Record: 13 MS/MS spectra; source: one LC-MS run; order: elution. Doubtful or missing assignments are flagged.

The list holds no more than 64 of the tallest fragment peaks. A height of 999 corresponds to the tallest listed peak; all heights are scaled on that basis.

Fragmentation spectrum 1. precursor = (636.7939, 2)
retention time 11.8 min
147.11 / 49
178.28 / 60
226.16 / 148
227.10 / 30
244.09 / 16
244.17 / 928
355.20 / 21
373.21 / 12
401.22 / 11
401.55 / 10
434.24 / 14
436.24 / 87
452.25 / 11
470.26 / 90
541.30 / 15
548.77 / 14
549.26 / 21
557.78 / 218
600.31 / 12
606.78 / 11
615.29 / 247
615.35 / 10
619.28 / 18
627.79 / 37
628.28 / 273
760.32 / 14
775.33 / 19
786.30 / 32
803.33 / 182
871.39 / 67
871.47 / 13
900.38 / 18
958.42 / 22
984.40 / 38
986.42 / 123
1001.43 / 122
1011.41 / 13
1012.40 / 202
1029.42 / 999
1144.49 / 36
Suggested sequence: [+43.0058]-DQDSRSAPEPK (0.90)
Assignments: y1 +K 147.11 | y2 +P 244.17 | y3 +E 373.21 | y4 +P 470.26 | y5 +A 541.30 | y8 +SRS 871.47 | y8++ 436.24 | y10++ +QD 557.78 | b7 803.33 | b8 +P 900.38 | b9 +E 1029.42 | y2-H2O 226.16 | y3-H2O 355.20 | y4-H2O 452.25 | y10-H2O++ 548.77 | y10-NH3++ 549.26 | b7-NH3 786.30 | b9-H2O 1011.41 | b9-NH3 1012.40 | a7 775.33 | a9 1001.43 | precursor-H2O++ 627.79 | precursor-NH3++ 628.28 | int PE 227.10 | int QD 244.09

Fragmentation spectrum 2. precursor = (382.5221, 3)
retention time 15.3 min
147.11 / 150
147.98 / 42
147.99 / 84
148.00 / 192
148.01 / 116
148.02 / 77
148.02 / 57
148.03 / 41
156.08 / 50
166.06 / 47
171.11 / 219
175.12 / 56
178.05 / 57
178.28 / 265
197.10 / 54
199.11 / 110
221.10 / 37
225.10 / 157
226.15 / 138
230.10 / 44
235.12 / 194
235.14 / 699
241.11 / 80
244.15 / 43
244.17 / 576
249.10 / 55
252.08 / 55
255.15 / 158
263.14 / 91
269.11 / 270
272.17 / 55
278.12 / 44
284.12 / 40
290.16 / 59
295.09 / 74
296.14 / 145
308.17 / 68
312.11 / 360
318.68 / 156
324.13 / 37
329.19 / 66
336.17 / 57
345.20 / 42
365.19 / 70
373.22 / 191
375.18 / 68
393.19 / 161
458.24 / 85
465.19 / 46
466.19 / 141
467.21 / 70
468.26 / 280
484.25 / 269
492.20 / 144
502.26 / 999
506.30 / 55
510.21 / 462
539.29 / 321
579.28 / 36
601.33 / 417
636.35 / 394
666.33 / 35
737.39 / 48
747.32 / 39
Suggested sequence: [+43.0058]-MHPTPASHPK (0.85); or anything else (0.15)
Assignments: y1 +K 147.11 | y2 +P 244.17 | y4 +SH 468.26 | y5 +A 539.29 | y6 +P 636.35 | y6++ 318.68 | y7 +T 737.39 | b2 +[+43.0058]-MH 312.11 | b4 +PT 510.21 | y2-H2O 226.15 | b4-H2O 492.20 | b7-H2O 747.32 | a2 284.12 | int ASH-H2O 278.12 | int ASH 296.14 | int HPT 336.17 | int PASH 393.19

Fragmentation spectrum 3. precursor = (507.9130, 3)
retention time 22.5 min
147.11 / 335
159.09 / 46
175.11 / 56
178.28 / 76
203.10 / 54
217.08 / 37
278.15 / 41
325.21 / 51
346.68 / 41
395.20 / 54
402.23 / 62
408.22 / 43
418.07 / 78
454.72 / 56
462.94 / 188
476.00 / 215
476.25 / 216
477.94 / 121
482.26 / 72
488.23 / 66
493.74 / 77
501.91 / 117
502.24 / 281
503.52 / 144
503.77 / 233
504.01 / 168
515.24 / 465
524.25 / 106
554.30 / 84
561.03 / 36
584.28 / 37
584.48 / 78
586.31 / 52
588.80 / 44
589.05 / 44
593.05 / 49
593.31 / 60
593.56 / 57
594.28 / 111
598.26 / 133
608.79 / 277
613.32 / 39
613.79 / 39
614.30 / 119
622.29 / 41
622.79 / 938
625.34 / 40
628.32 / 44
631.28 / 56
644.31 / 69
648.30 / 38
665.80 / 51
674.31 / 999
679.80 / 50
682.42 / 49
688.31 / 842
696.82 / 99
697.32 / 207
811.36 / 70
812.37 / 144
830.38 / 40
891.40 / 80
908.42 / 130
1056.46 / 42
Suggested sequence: RN[-17.0265]GFGVSERSNGMK (0.60); or anything else (0.40)
Assignments: y1 +K 147.11 | y2 +M 278.15 | y6++ 346.68 | y8 +SE 908.42 | y8++ 454.72 | b5 515.24 | b6 +V 614.30 | b8 +SE 830.38 | b9++ +R 493.74 | b11++ +SN 594.28 | b12++ +G 622.79 | b13++ +M 688.31 | y8-NH3 891.40 | y10-NH3++ 524.25 | y13-H2O++ 674.31 | b8-H2O 812.37 | b12-H2O++ 613.79 | b13-NH3++ 679.80 | a6 586.31 | precursor-H2O+++ 501.91 | precursor-NH3+++ 502.24 | int SE 217.08

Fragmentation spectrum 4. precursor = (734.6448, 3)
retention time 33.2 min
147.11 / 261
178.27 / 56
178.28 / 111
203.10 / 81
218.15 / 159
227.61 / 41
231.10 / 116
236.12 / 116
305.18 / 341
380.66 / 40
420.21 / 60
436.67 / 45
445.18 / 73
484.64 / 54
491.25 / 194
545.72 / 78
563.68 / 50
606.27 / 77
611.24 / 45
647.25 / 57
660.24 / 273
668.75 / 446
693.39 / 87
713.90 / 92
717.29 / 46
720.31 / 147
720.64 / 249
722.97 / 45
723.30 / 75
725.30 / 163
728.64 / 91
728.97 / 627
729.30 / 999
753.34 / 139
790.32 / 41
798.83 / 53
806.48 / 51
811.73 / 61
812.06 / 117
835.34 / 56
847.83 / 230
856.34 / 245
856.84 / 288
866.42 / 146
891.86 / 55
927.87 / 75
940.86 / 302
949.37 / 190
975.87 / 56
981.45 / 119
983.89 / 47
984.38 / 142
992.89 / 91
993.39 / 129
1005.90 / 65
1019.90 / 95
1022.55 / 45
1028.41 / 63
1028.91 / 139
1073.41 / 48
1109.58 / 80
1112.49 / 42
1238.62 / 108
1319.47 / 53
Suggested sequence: [+43.0058]-RRDC[+57.0215]EESNMDIFDADSAK (0.55); or anything else (0.45)
Assignments: y1 +K 147.11 | y2 +A 218.15 | y3 +S 305.18 | y4 +D 420.21 | y5 +A 491.25 | y6 +D 606.27 | y7 +F 753.34 | y8 +I 866.42 | y9 +D 981.45 | y10 +M 1112.49 | b3++ +[+43.0058]-RRD 236.12 | b5++ +C[+57.0215]E 380.66 | b6++ +E 445.18 | b8++ +SN 545.72 | b9++ +M 611.24 | b10++ +D 668.75 | b11++ +I 725.30 | b12++ +F 798.83 | b13++ +D 856.34 | b14++ +A 891.86 | b15++ +D 949.37 | b16++ +S 992.89 | b17++ +A 1028.41 | y17-NH3++ 993.39 | b3-NH3++ 227.61 | b6-NH3++ 436.67 | b8-NH3 1073.41 | b10-NH3 1319.47 | b10-NH3++ 660.24 | b12-NH3++ 790.32 | b13-NH3++ 847.83 | b15-NH3++ 940.86 | b16-H2O++ 983.89 | b16-NH3++ 984.38 | b17-NH3++ 1019.90 | precursor-H2O+++ 728.64 | precursor-NH3+++ 728.97 | precursor-NH3+++ 13C 729.30 | b13++ 13C 856.84 | b17++ 13C 1028.91

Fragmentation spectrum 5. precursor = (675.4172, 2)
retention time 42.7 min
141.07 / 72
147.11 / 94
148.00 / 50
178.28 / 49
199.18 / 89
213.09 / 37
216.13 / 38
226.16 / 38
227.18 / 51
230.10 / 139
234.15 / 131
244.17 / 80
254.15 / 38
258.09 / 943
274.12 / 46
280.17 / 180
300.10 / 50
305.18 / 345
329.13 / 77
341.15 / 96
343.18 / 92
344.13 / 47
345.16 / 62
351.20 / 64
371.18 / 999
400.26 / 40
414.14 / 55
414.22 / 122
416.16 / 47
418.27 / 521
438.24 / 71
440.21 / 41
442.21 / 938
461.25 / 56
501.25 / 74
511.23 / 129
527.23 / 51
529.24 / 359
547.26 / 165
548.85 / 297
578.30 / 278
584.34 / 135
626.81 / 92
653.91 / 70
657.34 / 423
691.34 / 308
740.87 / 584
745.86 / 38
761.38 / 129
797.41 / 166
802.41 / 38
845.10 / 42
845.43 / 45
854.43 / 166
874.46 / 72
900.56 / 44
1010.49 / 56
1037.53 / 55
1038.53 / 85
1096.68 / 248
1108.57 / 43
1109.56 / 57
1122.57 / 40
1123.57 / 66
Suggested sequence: unassigned

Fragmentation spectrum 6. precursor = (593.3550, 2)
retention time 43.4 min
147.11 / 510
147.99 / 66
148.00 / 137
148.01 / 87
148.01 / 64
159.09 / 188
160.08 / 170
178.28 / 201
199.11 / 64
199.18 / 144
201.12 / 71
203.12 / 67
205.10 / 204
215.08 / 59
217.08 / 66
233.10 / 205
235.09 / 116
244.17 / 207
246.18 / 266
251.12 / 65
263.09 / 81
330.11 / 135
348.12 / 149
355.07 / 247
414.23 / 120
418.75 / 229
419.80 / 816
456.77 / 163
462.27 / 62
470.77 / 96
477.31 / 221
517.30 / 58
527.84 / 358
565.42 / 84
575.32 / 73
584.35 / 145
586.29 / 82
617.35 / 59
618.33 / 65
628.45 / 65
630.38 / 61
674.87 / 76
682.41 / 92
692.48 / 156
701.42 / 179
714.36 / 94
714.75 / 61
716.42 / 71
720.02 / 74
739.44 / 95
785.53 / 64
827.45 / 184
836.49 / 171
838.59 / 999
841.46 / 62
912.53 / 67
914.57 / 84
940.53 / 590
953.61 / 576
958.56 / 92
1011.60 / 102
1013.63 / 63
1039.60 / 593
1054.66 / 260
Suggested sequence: MTDPIRILVK (0.99)
Assignments: y1 +K 147.11 | y2 +V 246.18 | y5 +RIL 628.45 | y7 +PI 838.59 | y7++ 419.80 | y8 +D 953.61 | y8++ 477.31 | y9 +T 1054.66 | y9++ 527.84 | b2 +MT 233.10 | b3 +D 348.12 | b6 +PIR 714.36 | b7 +I 827.45 | b7++ 414.23 | b8 +L 940.53 | b8++ 470.77 | b9 +V 1039.60 | b2-H2O 215.08 | b3-H2O 330.11 | a2 205.10 | a8 912.53 | a9 1011.60 | precursor-H2O++ 584.35 | int TD 217.08 | int PIRILV 692.48

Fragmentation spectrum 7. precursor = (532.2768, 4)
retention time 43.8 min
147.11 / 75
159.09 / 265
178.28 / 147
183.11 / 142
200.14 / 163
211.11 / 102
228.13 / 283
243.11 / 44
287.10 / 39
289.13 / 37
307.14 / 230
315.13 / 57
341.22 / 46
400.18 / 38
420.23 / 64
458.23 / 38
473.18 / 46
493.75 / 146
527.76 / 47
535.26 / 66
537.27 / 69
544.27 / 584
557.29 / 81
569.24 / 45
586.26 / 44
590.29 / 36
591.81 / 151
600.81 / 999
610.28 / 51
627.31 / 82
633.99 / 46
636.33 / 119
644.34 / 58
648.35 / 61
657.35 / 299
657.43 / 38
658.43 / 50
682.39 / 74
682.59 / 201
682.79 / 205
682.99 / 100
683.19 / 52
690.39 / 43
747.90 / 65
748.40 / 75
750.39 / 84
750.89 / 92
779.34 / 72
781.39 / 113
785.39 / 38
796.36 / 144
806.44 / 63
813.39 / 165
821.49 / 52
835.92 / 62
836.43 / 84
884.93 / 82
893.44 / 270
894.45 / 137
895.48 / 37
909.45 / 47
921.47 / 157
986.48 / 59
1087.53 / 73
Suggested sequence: LNLN[+0.9840]GNWLLTASRDHLC[+57.0215]K (0.98)
Assignments: y1 +K 147.11 | y2 +C[+57.0215] 307.14 | y3 +L 420.23 | y4 +H 557.29 | y7++ +SRD 458.23 | y8 +A 986.48 | y8++ 493.75 | y9 +T 1087.53 | y9++ 544.27 | y10++ +L 600.81 | y11++ +L 657.35 | y12++ +W 750.39 | y14++ +GN 835.92 | y15++ +N[+0.9840] 893.44 | b2 +LN 228.13 | b3 +L 341.22 | b6 +N[+0.9840]GN 627.31 | b7 +W 813.39 | y2-H2O 289.13 | y9-H2O++ 535.26 | y10-H2O++ 591.81 | y11-H2O++ 648.35 | y15-NH3++ 884.93 | b2-NH3 211.11 | b6-NH3 610.28 | b7-NH3 796.36 | b8-NH3 909.45 | a2 200.14 | a7 785.39 | int N[+0.9840]GN 287.10 | int NLN[+0.9840]G 400.18 | int N[+0.9840]GNW 473.18 | imm. W 159.09 | y12++ 13C 750.89 | y14++ 13C 836.43

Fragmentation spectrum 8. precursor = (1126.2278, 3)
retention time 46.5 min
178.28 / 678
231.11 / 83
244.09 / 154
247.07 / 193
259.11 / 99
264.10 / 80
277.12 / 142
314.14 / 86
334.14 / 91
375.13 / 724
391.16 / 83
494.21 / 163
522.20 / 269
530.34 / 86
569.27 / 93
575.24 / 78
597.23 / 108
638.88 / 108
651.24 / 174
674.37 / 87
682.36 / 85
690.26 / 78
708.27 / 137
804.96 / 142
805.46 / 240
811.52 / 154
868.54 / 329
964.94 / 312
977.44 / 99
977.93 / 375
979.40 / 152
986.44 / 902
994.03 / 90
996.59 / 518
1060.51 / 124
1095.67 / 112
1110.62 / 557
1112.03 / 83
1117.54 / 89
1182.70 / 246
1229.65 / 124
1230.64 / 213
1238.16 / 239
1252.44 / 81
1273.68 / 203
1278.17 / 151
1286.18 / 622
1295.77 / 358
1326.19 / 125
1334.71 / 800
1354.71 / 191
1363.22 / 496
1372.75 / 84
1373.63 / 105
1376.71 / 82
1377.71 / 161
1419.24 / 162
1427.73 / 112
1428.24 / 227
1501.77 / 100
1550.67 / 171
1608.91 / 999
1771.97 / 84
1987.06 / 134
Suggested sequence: MDQFEGPPPNYINTYPTDLSVGAGPAILRNK with an M+1 precursor (0.99)
Assignments: y4 530.34 | y7 +PAI 811.52 | y8 +G 868.54 | y10 +GA 996.59 | y11 +V 1095.67 | y12 +S 1182.70 | y13 +L 1295.77 | y16 +PTD 1608.91 | y16++ 804.96 | y17 +Y 1771.97 | y19 +NT 1987.06 | y19++ 994.03 | y24++ 1286.18 | y25++ +P 1334.71 | y26++ +G 1363.22 | y27++ +E 1427.73 | b2 +MD 247.07 | b3 +Q 375.13 | b4 +F 522.20 | b5 +E 651.24 | b6 +G 708.27 | y25-NH3++ 1326.19 | y26-NH3++ 1354.71 | y27-NH3++ 1419.24 | b6-H2O 690.26 | a4 494.21 | int DQ 244.09 | int FE-H2O 259.11 | int FE 277.12 | int PTD 314.14 | int FEG 334.14 | int DQF 391.16 | int PPPNY 569.27 | int PPPNYI 682.36 | y16++ 13C 805.46 | y27++ 13C 1428.24

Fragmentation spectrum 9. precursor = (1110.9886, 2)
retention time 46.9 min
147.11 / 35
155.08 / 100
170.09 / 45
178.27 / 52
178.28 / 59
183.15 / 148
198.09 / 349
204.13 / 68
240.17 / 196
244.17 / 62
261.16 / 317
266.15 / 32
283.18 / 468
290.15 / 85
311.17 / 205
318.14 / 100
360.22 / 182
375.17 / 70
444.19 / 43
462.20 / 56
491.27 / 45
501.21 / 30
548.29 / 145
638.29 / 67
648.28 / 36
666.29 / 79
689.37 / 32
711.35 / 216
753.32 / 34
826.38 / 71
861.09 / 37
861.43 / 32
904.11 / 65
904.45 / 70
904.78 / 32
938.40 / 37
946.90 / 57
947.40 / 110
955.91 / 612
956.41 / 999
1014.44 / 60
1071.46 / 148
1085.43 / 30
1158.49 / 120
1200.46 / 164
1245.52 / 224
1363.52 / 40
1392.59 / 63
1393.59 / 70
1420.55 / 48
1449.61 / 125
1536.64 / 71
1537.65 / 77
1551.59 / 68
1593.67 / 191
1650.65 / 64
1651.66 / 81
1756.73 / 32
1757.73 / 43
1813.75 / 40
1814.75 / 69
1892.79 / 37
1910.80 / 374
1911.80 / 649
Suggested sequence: [+43.0058]-GPIPGYGSGFSSGGMDYGMVGGK (0.80); or anything else (0.20)
Assignments: y1 +K 147.11 | y2 +G 204.13 | y3 +G 261.16 | y4 +V 360.22 | y5 +M 491.27 | y6 +G 548.29 | y7 +Y 711.35 | y8 +D 826.38 | y10 +GM 1014.44 | y11 +G 1071.46 | y12 +S 1158.49 | y13 +S 1245.52 | y14 +F 1392.59 | y15 +G 1449.61 | y16 +S 1536.64 | y17 +G 1593.67 | y18 +Y 1756.73 | y19 +G 1813.75 | y20 +P 1910.80 | y20++ 955.91 | b2 +[+43.0058]-GP 198.09 | b3 +I 311.17 | y20-H2O 1892.79 | y20-H2O++ 946.90 | a2 170.09 | a3 283.18 | int PG 155.08 | int PGY 318.14 | int PGYG 375.17 | int PGYGS 462.20 | y20-H2O++ 13C 947.40 | y20++ 13C 956.41 | y14 13C 1393.59 | y16 13C 1537.65 | y18 13C 1757.73 | y19 13C 1814.75 | y20 13C 1911.80

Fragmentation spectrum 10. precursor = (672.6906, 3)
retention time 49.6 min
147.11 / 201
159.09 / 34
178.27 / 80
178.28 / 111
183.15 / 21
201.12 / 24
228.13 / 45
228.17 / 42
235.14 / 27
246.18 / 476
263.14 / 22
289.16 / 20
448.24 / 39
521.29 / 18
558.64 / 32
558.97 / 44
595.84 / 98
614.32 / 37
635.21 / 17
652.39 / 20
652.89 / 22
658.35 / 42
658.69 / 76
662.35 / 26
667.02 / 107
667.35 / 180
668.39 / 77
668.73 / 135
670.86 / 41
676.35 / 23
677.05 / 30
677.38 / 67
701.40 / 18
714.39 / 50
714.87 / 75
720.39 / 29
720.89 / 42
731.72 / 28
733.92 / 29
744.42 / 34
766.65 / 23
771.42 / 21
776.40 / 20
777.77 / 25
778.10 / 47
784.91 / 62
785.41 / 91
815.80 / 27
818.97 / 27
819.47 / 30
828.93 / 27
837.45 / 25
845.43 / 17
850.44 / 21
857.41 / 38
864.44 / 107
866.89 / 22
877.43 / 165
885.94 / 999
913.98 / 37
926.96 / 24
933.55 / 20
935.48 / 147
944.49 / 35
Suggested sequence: [+43.0058]-ALDVC[+57.0215]RRAIEIVESDVK (0.85); or anything else (0.15)
Assignments: y1 +K 147.11 | y2 +V 246.18 | y4 +SD 448.24 | y6 +VE 676.35 | y14++ 837.45 | y14+++ 558.64 | b2 +[+43.0058]-AL 228.13 | b10++ 614.32 | b11++ +I 670.86 | b12++ +V 720.39 | b13++ +E 784.91 | b15++ +SD 885.94 | b16++ +V 935.48 | y2-H2O 228.17 | y7-H2O 771.42 | b11-NH3++ 662.35 | b13-NH3++ 776.40 | b15-NH3++ 877.43 | b16-NH3++ 926.96 | precursor-NH3+++ 667.02 | y14+++ 13C 558.97 | precursor-NH3+++ 13C 667.35 | b12++ 13C 720.89 | b13++ 13C 785.41

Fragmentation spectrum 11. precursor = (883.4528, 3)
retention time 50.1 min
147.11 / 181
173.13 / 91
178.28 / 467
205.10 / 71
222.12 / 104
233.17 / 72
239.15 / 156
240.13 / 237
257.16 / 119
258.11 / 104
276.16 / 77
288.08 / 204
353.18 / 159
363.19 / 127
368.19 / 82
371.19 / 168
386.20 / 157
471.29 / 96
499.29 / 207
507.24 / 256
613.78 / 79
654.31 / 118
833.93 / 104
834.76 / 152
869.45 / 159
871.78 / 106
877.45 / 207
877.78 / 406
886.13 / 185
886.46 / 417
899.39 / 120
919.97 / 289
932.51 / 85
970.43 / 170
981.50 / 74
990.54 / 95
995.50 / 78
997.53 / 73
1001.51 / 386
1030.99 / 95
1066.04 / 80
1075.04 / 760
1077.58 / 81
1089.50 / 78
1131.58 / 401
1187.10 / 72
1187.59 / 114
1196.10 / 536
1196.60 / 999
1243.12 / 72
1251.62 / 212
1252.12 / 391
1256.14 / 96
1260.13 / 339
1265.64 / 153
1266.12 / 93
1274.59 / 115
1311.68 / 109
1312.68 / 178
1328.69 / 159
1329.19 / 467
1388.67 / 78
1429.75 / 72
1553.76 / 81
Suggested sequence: KQEIFYTAIVNRTIANMFGSSEK with an M+1 precursor (0.90)
Assignments: y1 +K 147.11 | y2 +E 276.16 | y3 +S 363.19 | y5 +GS 507.24 | y6 +F 654.31 | y8 +NM 899.39 | y9 +A 970.43 | y14 1553.76 | y15++ +I 833.93 | y16++ +A 869.45 | y17++ +T 919.97 | y18++ +Y 1001.51 | y19++ +F 1075.04 | y20++ +I 1131.58 | y21++ +E 1196.10 | y22++ +Q 1260.13 | b2 +KQ 257.16 | b3 +E 386.20 | b4 +I 499.29 | b8 981.50 | b17++ 997.53 | y19-H2O++ 1066.04 | y21-H2O++ 1187.10 | y21-NH3++ 1187.59 | y22-NH3++ 1251.62 | b2-H2O 239.15 | b2-NH3 240.13 | b3-H2O 368.19 | a4 471.29 | precursor-NH3+++ 877.45 | int FG 205.10 | int QE 258.11 | int QEI-H2O 353.18 | int QEI 371.19 | precursor-NH3+++ 13C 877.78 | y21++ 13C 1196.60 | y22-NH3++ 13C 1252.12

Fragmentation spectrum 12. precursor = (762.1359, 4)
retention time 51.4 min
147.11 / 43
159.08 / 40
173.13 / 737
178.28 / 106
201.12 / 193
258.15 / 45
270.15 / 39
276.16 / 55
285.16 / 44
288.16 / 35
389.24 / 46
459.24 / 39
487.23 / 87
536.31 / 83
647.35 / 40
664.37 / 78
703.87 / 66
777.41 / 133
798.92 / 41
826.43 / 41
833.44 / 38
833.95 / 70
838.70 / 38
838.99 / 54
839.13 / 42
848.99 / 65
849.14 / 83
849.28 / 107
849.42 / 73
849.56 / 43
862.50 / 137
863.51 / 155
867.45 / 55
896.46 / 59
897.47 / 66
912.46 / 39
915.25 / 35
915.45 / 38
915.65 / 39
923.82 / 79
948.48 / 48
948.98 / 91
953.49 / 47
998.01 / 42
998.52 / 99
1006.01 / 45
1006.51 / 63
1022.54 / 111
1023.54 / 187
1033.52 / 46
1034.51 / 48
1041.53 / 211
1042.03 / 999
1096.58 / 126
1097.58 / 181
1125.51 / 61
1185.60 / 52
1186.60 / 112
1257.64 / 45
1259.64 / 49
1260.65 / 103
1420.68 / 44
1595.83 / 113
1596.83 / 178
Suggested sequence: DASC[+57.0215]LFRAISEQLFC[+57.0215]SQVHHLEIRK with an M+1 precursor (0.90)
Assignments: y1 +K 147.11 | y11++ 703.87 | y12++ +F 777.41 | y13++ +L 833.95 | y16++ +SEQ 1006.01 | y20+++ 833.44 | y23+++ +SC[+57.0215]L 953.49 | b9 1034.51 | y6-H2O++ 389.24 | a2 159.08 | a9 1006.51

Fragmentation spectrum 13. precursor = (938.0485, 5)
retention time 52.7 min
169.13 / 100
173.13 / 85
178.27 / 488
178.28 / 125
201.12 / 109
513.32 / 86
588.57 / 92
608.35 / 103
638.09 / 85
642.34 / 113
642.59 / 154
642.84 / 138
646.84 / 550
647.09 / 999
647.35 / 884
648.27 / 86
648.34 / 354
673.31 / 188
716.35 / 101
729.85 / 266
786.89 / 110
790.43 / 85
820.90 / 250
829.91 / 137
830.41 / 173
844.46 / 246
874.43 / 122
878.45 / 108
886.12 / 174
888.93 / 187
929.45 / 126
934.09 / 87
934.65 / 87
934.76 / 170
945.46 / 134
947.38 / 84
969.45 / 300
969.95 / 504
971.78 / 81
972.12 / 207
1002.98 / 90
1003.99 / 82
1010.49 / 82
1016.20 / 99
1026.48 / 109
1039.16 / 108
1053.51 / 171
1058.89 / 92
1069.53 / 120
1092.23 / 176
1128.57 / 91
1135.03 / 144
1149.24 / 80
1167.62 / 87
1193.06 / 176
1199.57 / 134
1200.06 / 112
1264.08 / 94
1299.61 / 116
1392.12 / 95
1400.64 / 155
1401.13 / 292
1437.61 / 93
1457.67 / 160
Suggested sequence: DRLKPEC[+57.0215]STEELLSILSDAEEYTDLPVRHNEDHMNSELAK with an M+2 precursor (0.90)
Assignments: y8 929.45 | y15++ 888.93 | y16++ +L 945.46 | y17++ +D 1002.98 | y18++ +T 1053.51 | y19++ +Y 1135.03 | y20++ +E 1199.57 | y21++ +E 1264.08 | y22++ +A 1299.61 | y24++ +SD 1400.64 | y24+++ 934.09 | y25+++ +L 971.78 | b4 513.32 | b11++ 673.31 | b12++ +L 729.85 | b14++ +LS 829.91 | y2-NH3 201.12 | y9-H2O 1026.48 | y24-NH3++ 1392.12 | b8-NH3 969.45 | b9-H2O 1069.53 | b14-H2O++ 820.90 | b21-NH3++ 1200.06 | b14++ 13C 830.41 | y25+++ 13C 972.12 | y24++ 13C 1401.13

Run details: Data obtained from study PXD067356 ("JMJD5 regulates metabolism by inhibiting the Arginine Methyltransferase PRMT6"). Species in the dataset: Homo sapiens and Mus musculus. Sample details: genotype: JMJD5 wild type. Digestion was done with trypsin. For these measurements the instrument was Orbitrap Fusion Lumos and fragmentation was done by HCD.